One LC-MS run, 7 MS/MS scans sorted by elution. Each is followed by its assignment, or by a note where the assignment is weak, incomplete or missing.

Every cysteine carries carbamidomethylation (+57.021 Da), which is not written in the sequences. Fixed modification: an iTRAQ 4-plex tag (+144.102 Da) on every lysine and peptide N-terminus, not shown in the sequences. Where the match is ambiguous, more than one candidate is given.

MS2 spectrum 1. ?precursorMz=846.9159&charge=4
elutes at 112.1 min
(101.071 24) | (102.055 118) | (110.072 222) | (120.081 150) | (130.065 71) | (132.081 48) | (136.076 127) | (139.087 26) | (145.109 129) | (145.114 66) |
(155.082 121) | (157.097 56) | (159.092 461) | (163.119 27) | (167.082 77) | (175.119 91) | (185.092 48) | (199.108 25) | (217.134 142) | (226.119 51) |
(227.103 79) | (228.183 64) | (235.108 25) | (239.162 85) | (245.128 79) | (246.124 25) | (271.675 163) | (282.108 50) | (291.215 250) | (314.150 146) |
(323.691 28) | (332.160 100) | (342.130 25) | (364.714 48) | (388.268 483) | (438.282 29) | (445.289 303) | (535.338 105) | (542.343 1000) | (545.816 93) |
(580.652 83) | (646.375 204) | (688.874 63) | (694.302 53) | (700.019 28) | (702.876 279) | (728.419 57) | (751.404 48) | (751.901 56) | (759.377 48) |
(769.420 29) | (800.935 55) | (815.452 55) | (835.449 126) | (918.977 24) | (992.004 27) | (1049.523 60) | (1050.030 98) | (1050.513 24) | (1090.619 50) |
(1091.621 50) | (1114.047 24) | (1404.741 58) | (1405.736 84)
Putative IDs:
1. NKDGKDQGEPVS(+79.97)PSEDEPFSWPGPK picked at isotope +1 - 0.98
Peak assignments: 101.071 imm. Q; 102.055 imm. E; 120.081 imm. F; 145.109 cleaved tag; 155.082 internal-PG; 157.097 internal-PS-CO; 159.092 imm. W; 167.082 internal-PS-H2O; 185.092 internal-PS; 199.108 internal-EP-CO; 217.134 internal-PF-CO; 227.103 internal-EP; 235.108 internal-FS; 245.128 internal-PF; 271.675 y4²⁺; 291.215 y1; 314.150 internal-PFS-H2O; 323.691 b3²⁺; 332.160 internal-PFS; 342.130 internal-DEP; 364.714 y5²⁺; 388.268 y2; 445.289 y3; 542.343 y4; 545.816 b6²⁺; 646.375 b3; 702.876 b9²⁺; 728.419 y5; 751.404 b10²⁺; 751.901 b10²⁺ 13C; 800.935 b11²⁺; 815.452 y6; 835.449 b12-H3PO4²⁺; 992.004 b15-H3PO4²⁺; 1049.523 b16-H3PO4²⁺; 1050.030 b16-H3PO4²⁺ 13C; 1090.619 b6; 1091.621 b6 13C; 1114.047 b17-H3PO4²⁺; 1404.741 b9; 1405.736 b9 13C

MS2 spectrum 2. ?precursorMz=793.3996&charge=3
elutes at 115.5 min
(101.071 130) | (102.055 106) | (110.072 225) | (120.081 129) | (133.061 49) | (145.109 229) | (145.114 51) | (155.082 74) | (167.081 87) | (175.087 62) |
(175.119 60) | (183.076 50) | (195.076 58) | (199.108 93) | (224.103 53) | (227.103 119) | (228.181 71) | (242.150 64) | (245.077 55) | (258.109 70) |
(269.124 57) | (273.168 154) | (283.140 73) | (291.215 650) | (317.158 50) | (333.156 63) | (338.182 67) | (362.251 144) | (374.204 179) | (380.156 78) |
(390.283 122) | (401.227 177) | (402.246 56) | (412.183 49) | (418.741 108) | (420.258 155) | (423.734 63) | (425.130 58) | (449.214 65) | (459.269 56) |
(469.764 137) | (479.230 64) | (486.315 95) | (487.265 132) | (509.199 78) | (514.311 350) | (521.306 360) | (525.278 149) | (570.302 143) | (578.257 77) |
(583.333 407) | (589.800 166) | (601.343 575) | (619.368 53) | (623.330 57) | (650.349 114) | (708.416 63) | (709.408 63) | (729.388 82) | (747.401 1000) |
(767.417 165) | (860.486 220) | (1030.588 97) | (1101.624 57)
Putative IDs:
1. QQLSPS(+79.97)PGQEAGILPETEK picked at isotope +1 - 0.95
Peak assignments: 101.071 imm. Q; 102.055 imm. E; 145.109 cleaved tag; 155.082 internal-PG; 199.108 internal-PE-CO; 227.103 internal-PE; 242.150 internal-QL; 258.109 internal-QE; 273.168 b1; 283.140 internal-PGQ; 291.215 y1; 374.204 y5²⁺; 401.227 b2; 402.246 y2-H2O; 412.183 internal-PGQE; 420.258 y2; 486.315 a3; 514.311 b3; 521.306 y3; 583.333 b4-H2O; 601.343 b4; 650.349 y4; 729.388 y5-H2O; 747.401 y5; 767.417 b6-H3PO4; 860.486 y6; 1030.588 y8; 1101.624 y9

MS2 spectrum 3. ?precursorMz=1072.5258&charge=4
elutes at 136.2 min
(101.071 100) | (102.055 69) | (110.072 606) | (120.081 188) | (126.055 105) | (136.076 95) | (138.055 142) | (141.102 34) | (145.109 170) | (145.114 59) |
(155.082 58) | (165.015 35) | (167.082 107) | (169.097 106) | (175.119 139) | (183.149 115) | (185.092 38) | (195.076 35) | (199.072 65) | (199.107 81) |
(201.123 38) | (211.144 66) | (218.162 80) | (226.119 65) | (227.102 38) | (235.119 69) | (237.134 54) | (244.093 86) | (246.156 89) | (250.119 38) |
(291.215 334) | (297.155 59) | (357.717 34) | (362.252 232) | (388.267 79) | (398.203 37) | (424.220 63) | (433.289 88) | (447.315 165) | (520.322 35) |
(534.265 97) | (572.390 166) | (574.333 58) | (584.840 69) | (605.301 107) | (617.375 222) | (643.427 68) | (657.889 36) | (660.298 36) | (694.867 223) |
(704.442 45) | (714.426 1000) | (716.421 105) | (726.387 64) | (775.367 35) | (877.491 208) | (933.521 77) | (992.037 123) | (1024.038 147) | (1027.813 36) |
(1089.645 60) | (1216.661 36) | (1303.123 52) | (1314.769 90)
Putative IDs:
1. TSSNASTISGRLS(+79.97)PIMTEQDDLGDGDVHSLVYPPSAAK picked at isotope +2 - 0.50
2. TSSNAS(+79.97)TISGRLSPIMTEQDDLGDGDVHSLVYPPSAAK picked at isotope +2 - 0.20
3. TSSNAST(+79.97)ISGRLSPIMTEQDDLGDGDVHSLVYPPSAAK picked at isotope +2 - 0.10
4. TSSNASTIS(+79.97)GRLSPIMTEQDDLGDGDVHSLVYPPSAAK picked at isotope +2 - 0.05
These differ only in where the modification sits.
Peak assignments (best match): 101.071 imm. Q; 102.055 imm. E; 110.072 imm. H; 136.076 imm. Y; 145.109 cleaved tag; 167.082 internal-PS-H2O; 183.149 internal-PI-CO; 185.092 internal-PS; 201.123 internal-IS; 211.144 internal-PI; 218.162 a1; 237.134 internal-VH; 244.093 internal-QD; 246.156 b1; 291.215 y1; 357.717 y6²⁺; 362.252 y2; 424.220 internal-PPSAA; 433.289 y3; 520.322 y4; 534.265 b4; 605.301 b5; 617.375 y5; 694.867 b13-H3PO4²⁺; 714.426 y6; 775.367 b7-H2O; 877.491 y7; 1089.645 y9

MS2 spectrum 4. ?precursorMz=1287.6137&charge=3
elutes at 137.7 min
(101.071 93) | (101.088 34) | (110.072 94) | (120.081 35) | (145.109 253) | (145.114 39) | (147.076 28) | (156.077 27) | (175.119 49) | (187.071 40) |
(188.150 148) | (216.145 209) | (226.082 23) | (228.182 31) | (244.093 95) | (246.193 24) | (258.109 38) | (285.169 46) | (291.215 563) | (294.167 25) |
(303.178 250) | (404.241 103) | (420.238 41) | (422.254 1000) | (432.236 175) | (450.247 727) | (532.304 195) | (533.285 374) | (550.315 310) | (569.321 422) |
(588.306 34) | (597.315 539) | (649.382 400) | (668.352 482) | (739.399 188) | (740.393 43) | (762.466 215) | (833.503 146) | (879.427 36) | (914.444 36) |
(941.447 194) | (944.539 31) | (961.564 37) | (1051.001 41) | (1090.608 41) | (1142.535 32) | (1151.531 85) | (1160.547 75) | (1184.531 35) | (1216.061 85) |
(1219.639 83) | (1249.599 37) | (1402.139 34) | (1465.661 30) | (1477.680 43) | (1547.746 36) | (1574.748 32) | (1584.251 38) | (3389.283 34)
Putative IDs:
1. ASFFAASDENHRPLS(+79.97)AASNSDQLEEQALVQMK picked at isotope +1 - 0.60
2. ASFFAASDENHRPLS(+79.97)AASN(+0.98)SDQLEEQALVQMK - 0.15
3. ASFFAASDENHRPLS(+79.97)AASNSDQ(+0.98)LEEQALVQMK - 0.10
4. ASFFAASDENHRPLSAAS(+79.97)NSDQLEEQALVQMK picked at isotope +1 - 0.10
Peak assignments (best match): 101.071 imm. Q; 110.072 imm. H; 120.081 imm. F; 145.109 cleaved tag; 188.150 a1; 216.145 b1; 226.082 internal-EN-H2O; 244.093 internal-EN; 258.109 internal-EQ; 285.169 b2-H2O; 291.215 y1; 294.167 internal-HR; 303.178 b2; 404.241 y2-H2O; 422.254 y2; 432.236 b3-H2O; 450.247 b3; 532.304 y3-H2O; 533.285 y3-NH3; 550.315 y3; 569.321 a4; 597.315 b4; 649.382 y4; 668.352 b5; 762.466 y5; 833.503 y6; 914.444 b16-H3PO4²⁺; 941.447 b8; 944.539 y7-NH3; 961.564 y7; 1090.608 y8; 1151.531 b21-H3PO4²⁺; 1184.531 b10; 1219.639 y9; 1547.746 y27-H3PO4²⁺; 1574.748 b13

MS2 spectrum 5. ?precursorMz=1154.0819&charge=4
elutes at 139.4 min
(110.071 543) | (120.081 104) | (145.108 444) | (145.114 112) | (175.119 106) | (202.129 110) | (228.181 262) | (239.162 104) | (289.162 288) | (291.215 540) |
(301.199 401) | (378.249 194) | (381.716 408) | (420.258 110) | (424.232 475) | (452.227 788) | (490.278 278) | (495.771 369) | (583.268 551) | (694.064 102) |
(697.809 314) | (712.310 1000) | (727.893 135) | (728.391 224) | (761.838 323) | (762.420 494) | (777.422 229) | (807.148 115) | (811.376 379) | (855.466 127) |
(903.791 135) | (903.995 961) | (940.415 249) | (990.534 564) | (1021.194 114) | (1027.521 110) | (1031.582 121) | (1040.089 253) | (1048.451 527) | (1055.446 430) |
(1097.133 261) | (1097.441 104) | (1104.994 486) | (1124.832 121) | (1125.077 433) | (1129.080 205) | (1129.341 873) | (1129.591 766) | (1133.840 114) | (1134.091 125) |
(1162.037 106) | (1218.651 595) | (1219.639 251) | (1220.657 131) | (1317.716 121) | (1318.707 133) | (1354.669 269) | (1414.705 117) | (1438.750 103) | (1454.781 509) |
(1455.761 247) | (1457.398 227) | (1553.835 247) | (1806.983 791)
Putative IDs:
1. GSYMEVEDNRS(+79.97)QVETEDLILKPGVVHVIDIDRGEEK picked at isotope +2 - 0.98
Peak assignments: 110.071 imm. H; 145.108 cleaved tag; 202.129 b1; 289.162 b2; 291.215 y1; 381.716 y5²⁺; 420.258 y2; 424.232 a3; 452.227 b3; 490.278 internal-PGVVH; 495.771 y7²⁺; 583.268 b4; 697.809 b11-H3PO4²⁺; 712.310 b5; 727.893 y11²⁺; 728.391 y11²⁺ 13C; 761.838 b12-H3PO4²⁺; 762.420 y5; 777.422 y12²⁺; 811.376 b6; 855.466 y14²⁺; 903.995 y15²⁺; 940.415 b7; 990.534 y7; 1031.582 y16-NH3²⁺; 1040.089 y16²⁺; 1048.451 b17-H3PO4²⁺; 1055.446 b8; 1097.441 b17²⁺; 1104.994 b18-H3PO4²⁺; 1129.080 precursor-H3PO4⁴⁺; 1129.341 precursor-H3PO4⁴⁺ 13C; 1129.591 precursor-H3PO4⁴⁺ 13C2; 1218.651 y9; 1317.716 y10; 1454.781 y11; 1553.835 y12; 1806.983 y15

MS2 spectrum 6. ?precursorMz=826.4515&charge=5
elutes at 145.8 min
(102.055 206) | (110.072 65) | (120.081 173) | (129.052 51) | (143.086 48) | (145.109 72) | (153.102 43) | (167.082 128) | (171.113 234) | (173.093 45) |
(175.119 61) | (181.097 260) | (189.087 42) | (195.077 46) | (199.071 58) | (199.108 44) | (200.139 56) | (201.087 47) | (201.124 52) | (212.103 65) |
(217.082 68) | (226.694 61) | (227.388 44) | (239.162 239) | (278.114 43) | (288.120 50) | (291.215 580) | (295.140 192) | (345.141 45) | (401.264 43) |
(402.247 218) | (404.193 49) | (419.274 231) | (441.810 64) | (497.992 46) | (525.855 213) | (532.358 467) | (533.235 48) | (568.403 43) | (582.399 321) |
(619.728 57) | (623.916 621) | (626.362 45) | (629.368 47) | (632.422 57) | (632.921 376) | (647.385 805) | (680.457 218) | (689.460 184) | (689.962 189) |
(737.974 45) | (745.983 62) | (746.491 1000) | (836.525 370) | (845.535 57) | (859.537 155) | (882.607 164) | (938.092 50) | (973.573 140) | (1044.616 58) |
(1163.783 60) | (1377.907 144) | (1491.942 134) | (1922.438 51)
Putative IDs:
1. RKPVLPALTINPTIAEGPS(+79.97)PTSEGASEANLVDLQK picked at isotope +2 - 0.50
2. RKPVLPALTINPTIAEGPSPTS(+79.97)EGASEANLVDLQK picked at isotope +2 - 0.10
3. RKPVLPALTINPTIAEGPSPTSEGAS(+79.97)EANLVDLQK picked at isotope +2 - 0.10
4. RKPVLPALTINPT(+79.97)IAEGPSPTSEGASEANLVDLQK picked at isotope +2 - 0.05
These differ only in where the modification sits.
Peak assignments (best match): 102.055 imm. E; 145.109 cleaved tag; 171.113 internal-PT-CO; 173.093 internal-AE-CO; 181.097 internal-PT-H2O; 189.087 internal-TS; 199.071 internal-SE-H2O; 199.108 internal-PT; 201.087 internal-AE; 212.103 internal-NP; 217.082 internal-SE; 288.120 internal-ASE; 291.215 y1; 345.141 internal-SEGA; 401.264 y2-H2O; 402.247 y2-NH3; 419.274 y2; 441.810 b5²⁺; 497.992 b11³⁺; 525.855 b7²⁺; 532.358 y3; 582.399 b8²⁺; 623.916 b9-H2O²⁺; 629.368 y4-H2O; 632.921 b9²⁺; 647.385 y4; 680.457 b10-H2O²⁺; 689.460 b10²⁺; 689.962 b10²⁺ 13C; 737.974 b11-NH3²⁺; 746.491 b11²⁺; 836.525 b13-H2O²⁺; 845.535 b13²⁺; 859.537 y6; 882.607 b5; 973.573 y7; 1044.616 y8; 1163.783 b8; 1377.907 b10

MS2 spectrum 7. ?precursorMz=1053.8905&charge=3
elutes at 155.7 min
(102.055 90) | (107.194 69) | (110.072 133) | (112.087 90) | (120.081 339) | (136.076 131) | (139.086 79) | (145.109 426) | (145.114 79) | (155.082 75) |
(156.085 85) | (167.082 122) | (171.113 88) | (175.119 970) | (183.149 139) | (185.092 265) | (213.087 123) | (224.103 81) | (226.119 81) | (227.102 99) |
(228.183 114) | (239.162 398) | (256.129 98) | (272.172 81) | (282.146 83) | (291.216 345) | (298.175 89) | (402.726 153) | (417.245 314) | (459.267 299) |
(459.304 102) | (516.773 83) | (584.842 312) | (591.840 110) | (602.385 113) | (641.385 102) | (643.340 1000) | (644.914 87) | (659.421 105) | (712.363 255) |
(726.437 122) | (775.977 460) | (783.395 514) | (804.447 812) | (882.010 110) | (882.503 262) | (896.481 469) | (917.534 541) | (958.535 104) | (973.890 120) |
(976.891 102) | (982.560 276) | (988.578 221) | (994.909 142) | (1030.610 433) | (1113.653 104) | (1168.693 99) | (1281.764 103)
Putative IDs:
1. AKNSDLLTS(+79.97)PDVGLLKLAS(+79.97)PELER picked at isotope +1 - 0.85
2. AKNSDLLT(+79.97)SPDVGLLKLAS(+79.97)PELER picked at isotope +1 - 0.10
These differ only in where the modification sits.
Peak assignments (best match): 102.055 imm. E; 112.087 imm. R-NH3; 145.109 cleaved tag; 171.113 internal-GL; 175.119 y1; 185.092 internal-PD-CO; 213.087 internal-PD; 227.102 internal-PE; 402.726 b5²⁺; 417.245 y3; 459.267 b6²⁺; 584.842 y9-H3PO4²⁺; 602.385 b3; 641.385 y10-H3PO4²⁺; 643.340 y5; 712.363 y6-H3PO4; 726.437 y12-H3PO4²⁺; 775.977 y13-H3PO4²⁺; 783.395 y7-H3PO4; 804.447 b5; 882.010 y15-H3PO4²⁺; 896.481 y8-H3PO4; 917.534 b6; 1030.610 b7; 1113.653 b8-H2O; 1281.764 y10-H3PO4

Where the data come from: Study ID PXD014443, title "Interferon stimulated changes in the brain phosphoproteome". The biological source of the sample is Mus musculus. The study asks how type I interferon (IFN-α) changes protein phosphorylation in the brain. Primary mouse microglia and astrocytes were treated with IFN-α for 0, 5, 15 and 30 min, and cerebella of transgenic GIFN39 mice with brain-targeted IFN-α production were compared with wild-type mice. Conditions were multiplexed with isobaric labels, and peptides were split into phospho-enriched and non-phosphorylated populations with HILIC fractionation. Sample conditions: material: primary astrocytes; extract: singly phosphorylated peptides; fraction: 2. Enzymatic digestion was performed using trypsin. The mass spectrometer was Q Exactive.